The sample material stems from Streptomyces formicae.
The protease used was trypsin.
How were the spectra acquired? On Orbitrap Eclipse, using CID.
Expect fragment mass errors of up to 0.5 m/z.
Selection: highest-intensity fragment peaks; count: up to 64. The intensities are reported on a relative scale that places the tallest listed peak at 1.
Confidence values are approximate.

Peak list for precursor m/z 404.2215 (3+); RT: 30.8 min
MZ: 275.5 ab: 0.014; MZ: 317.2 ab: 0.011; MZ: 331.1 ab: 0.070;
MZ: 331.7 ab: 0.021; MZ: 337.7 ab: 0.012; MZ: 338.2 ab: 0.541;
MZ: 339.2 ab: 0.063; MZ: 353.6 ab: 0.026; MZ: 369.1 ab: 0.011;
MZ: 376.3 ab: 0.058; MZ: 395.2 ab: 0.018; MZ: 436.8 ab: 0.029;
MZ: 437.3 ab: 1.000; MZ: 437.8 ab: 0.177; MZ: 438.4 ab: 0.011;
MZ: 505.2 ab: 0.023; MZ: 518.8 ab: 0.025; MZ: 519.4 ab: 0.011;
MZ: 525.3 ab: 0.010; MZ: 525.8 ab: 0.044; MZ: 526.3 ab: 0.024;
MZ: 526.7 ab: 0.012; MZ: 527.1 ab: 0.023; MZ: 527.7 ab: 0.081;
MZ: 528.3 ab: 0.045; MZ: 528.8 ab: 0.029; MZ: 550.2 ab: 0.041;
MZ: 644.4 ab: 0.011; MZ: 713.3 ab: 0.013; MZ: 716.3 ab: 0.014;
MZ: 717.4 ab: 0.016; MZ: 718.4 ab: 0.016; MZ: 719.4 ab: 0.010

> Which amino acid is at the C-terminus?
Residue: arginine (R).

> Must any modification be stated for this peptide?
Yes, the peptide has a TMTpro tag on the N-terminus.

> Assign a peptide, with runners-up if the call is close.
(tmtpro)-AERPDYR
Confidence: confident

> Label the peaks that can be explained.
y2: 338.2
y4: 550.2
y5++: 353.6
b1: 376.3
b2: 505.2
b3++: 331.1
b5++: 437.3
b6++: 518.8

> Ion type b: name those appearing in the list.
b1, b2, b3, b5 and b6.

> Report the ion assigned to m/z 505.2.
For m/z 505.2, the assignment is b2: the first 2 residues (AE), charge 1+.

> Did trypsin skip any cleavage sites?
None present.

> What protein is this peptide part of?
Alpha/beta hydrolase fold (KY5_4404c, A0A291QCS0), residues 199 to 205.